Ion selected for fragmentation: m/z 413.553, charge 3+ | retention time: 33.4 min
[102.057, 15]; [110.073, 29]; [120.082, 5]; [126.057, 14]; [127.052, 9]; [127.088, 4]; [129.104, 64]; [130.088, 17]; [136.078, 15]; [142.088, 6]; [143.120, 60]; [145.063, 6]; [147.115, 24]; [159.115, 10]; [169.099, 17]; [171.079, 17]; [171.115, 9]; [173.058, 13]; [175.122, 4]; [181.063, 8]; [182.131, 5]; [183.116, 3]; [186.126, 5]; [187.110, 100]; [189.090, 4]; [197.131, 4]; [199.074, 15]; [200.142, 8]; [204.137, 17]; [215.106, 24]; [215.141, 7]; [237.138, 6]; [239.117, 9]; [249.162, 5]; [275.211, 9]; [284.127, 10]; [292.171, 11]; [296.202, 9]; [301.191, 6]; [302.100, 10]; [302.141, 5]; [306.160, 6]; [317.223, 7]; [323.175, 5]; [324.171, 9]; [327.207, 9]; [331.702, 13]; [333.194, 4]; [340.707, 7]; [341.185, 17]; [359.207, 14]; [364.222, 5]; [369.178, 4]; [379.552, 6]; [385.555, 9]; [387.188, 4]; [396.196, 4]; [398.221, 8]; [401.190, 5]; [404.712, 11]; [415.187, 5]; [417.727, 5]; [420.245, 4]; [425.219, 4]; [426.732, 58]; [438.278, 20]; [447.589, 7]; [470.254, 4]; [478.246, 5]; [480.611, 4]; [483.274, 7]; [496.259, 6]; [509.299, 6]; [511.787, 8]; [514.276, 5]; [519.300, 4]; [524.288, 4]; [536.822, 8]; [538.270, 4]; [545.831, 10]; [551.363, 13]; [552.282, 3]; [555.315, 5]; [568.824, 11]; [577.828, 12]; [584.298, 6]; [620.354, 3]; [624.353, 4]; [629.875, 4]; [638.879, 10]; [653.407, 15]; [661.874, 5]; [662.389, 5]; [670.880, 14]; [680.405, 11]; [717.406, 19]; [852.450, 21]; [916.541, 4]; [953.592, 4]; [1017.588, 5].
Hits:
  ESGLGDEIYKK (50%)
  ESGIGDEIYKK (50%)
Leucine and isoleucine cannot be told apart here.
Observed mass: 1237.637 Da
Fragment matches under the best match: a(1) (102.057) | y(1)-H2O (129.104) | y(1)-NH3 (130.088) | imm Y (136.078) | y(1) (147.115) | a(2) (189.090) | b(2)-H2O (199.074) | y(2) (275.211) | internal GDE (302.100) | y(5)-H2O(2+) (331.702) | y(5)(2+) (340.707) | b(4)-H2O (369.178) | b(4) (387.188) | y(6)(2+) (398.221) | internal LGDE (415.187) | y(7)-H2O(2+) (417.727) | y(7)(2+) (426.732) | y(3) (438.278) | y(8)(2+) (483.274) | y(9)(2+) (511.787) | y(4) (551.363) | y(5)-H2O (662.389) | y(5) (680.405) | y(7) (852.450)

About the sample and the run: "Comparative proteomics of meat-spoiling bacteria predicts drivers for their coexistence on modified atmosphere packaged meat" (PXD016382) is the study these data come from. Sample details: material: bacterial cells; medium: meat simulation medium; time: exponential growth phase. The proteins had been digested by trypsin. Peptides were fragmented with HCD and the spectra were recorded on Q Exactive HF-X.